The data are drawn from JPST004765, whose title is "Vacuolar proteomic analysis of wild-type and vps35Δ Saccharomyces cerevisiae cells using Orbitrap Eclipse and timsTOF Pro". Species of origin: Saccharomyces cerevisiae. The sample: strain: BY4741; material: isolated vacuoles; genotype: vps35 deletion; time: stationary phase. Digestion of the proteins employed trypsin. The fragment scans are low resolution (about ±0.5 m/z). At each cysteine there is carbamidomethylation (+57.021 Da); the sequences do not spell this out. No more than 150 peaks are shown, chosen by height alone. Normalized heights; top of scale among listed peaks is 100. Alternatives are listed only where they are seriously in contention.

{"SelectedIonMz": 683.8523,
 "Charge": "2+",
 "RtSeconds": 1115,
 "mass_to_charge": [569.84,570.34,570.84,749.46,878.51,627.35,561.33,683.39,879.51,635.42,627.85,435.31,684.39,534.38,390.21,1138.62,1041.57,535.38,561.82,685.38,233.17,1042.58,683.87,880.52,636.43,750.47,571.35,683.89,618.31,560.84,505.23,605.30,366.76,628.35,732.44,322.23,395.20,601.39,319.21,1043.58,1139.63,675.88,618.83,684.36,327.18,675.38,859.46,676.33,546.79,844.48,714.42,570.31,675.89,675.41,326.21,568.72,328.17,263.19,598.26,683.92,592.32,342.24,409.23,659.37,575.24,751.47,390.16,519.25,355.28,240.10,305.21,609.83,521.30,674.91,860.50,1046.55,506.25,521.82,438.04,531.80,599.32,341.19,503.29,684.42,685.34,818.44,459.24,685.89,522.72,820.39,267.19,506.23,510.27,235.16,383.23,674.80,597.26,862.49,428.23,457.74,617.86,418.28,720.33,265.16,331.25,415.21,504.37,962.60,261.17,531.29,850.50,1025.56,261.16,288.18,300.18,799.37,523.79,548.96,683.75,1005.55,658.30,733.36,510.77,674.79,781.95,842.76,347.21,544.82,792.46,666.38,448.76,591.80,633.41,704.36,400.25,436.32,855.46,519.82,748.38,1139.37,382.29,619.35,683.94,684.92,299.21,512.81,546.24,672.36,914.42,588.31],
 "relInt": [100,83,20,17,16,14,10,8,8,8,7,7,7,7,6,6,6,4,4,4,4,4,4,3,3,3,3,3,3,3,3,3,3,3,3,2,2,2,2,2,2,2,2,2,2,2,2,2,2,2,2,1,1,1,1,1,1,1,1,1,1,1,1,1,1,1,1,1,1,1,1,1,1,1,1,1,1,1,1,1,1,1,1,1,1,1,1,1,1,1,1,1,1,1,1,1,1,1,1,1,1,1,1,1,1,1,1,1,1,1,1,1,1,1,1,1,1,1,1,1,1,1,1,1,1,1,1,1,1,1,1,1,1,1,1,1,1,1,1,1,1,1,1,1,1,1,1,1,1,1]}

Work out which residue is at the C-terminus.
Arginine, written R.

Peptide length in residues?
Length: 11 residues.

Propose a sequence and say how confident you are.
IDPYENTVLFR (very high)

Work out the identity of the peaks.
y2 322.23 | y3 435.31 | y3 isotope 436.32 | y4 534.38 | y9-H2O++ 560.84 | y9++ 569.84 | b5 618.31 | y10++ 627.35 | y5 635.42 | y5 isotope 636.43 | y6 749.46 | y6 isotope 750.47 | y7 878.51 | y7 isotope 879.51 | y8 1041.57 | y8 isotope 1042.58 | y9 1138.62